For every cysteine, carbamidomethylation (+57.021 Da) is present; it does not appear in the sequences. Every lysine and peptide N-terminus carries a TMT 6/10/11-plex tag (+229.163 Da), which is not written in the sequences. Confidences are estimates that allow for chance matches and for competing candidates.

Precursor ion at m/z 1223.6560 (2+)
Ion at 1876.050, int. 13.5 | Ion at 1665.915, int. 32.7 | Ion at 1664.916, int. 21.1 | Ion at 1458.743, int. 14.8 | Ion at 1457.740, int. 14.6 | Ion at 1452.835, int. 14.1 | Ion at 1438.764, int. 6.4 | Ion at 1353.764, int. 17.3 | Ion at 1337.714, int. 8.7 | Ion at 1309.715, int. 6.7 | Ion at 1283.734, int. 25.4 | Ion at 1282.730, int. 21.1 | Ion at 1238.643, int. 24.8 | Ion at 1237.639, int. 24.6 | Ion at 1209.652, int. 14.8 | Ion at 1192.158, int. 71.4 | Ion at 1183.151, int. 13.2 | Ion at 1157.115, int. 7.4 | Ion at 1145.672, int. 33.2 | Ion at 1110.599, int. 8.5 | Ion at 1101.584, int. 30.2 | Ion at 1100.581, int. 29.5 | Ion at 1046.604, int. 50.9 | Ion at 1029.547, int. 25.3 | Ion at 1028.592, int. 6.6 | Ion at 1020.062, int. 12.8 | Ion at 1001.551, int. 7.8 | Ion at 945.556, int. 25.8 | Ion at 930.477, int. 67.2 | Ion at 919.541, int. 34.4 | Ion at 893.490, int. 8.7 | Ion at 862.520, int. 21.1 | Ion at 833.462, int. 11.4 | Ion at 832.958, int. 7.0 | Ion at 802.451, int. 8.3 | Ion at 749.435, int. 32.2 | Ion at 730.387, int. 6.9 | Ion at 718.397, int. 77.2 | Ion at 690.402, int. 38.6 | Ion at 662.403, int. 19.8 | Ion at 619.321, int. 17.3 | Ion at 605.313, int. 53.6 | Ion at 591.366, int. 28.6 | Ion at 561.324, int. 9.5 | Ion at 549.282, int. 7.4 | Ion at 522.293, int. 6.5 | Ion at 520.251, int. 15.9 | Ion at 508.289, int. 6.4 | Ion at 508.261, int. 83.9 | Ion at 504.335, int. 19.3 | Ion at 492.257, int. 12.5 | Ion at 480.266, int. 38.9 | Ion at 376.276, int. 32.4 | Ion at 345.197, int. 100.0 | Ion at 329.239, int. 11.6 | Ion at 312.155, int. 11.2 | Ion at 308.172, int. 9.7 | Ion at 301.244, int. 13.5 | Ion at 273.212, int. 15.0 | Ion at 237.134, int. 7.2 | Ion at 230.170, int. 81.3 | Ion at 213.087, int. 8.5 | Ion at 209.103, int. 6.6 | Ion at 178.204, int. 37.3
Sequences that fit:
1. DYPLPDVAHVTM(+15.99)LSASQK: 99%
PTMs: oxidation on M12; Chemical formula: C103[13C]8H178N24[15N]2O33S; Calculated mass: 2445.2979 Da; Explained intensity: 76%; Cleavages seen: 15 of 17; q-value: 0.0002; Protein match: Cytochrome c oxidase subunit 4 isoform 1, mitochondrial (Cox4i1, P19783); Protein positions: 43-60; Neutral mass: 2445.297 Da; Order not fixed by the main ion series: P5-D6, T11-M12
Peak assignments: {"int AH": 209.103, "int PD": 213.087, "tag ion": 230.170, "int HV": 237.134, "int VAH": 308.172, "int PDV": 312.155, "b1": 345.197, "y1": 376.276, "a2": 480.266, "y2": 504.335, "b2": 508.261, "int PDVAH": 520.251, "int PLPDV": 522.293, "y3": 591.366, "b3": 605.313, "b9++": 619.321, "y4": 662.403, "a4": 690.402, "b4": 718.397, "y5": 749.435, "y6": 862.520, "b6": 930.477, "y7-CH4SO": 945.556, "a7": 1001.551, "b7": 1029.547, "y8-CH4SO": 1046.604, "b8": 1100.581, "b8 isotope": 1101.584, "y8": 1110.599, "y9-CH4SO": 1145.672, "a9": 1209.652, "b9": 1237.639, "b9 isotope": 1238.643, "y10-CH4SO": 1282.730, "y10-CH4SO isotope": 1283.734, "y11-CH4SO": 1353.764, "y12-CH4SO": 1452.835, "y14-CH4SO": 1664.916, "y14-CH4SO isotope": 1665.915}

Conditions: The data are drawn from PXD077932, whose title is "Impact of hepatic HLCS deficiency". Organism: Mus musculus. Sample details: run type: fraction series; material: liver; genotype: Hlcs floxed; time: 24 h fasted; tmt mix: eGFP-injected control and iCre-injected Hlcs liver knockout; fraction: 6. Peptides were produced with trypsin as the protease. Acquired on Orbitrap Fusion Lumos with HCD.